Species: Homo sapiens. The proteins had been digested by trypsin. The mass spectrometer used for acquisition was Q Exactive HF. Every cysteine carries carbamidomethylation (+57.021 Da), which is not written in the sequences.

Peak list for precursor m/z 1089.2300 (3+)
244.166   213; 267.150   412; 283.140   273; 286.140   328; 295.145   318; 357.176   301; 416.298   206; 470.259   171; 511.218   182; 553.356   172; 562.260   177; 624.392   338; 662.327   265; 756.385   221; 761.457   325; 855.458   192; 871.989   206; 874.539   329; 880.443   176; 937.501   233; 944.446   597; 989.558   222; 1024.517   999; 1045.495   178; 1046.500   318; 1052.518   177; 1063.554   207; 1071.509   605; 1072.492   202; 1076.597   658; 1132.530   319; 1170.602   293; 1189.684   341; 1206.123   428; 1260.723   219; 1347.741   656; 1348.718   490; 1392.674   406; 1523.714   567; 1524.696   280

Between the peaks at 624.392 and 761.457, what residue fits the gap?
A difference of 137.065 is observed; it matches histidine (H), residue mass 137.059.

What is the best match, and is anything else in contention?
VADALTNAVAHVDDMPNALSALSDLHAHKLR
Confidence: very strong
Alternatives: -

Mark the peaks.
416.298 y3
553.356 y4
624.392 y5
761.457 y6
874.539 y7
989.558 y8
1076.597 y9
1189.684 y10
1260.723 y11
1347.741 y12
871.989 y16++
937.501 y17++
1052.518 y19++
1170.602 y21++
1206.123 y22++
286.140 b3
357.176 b4
470.259 b5
756.385 b8
855.458 b9
1063.554 b11
1392.674 b14
1523.714 b15
283.140 int(PNA)

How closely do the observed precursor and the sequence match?
Expected m/z 1089.2297; deviation +0.3 ppm.

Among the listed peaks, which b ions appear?
b3, b4, b5, b8, b9, b11, b14 and b15.

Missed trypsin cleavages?
The peptide has 1, after K29.

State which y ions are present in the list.
y3, y4, y5, y6, y7, y8, y9, y10, y11, y12, y16, y17, y19, y21 and y22.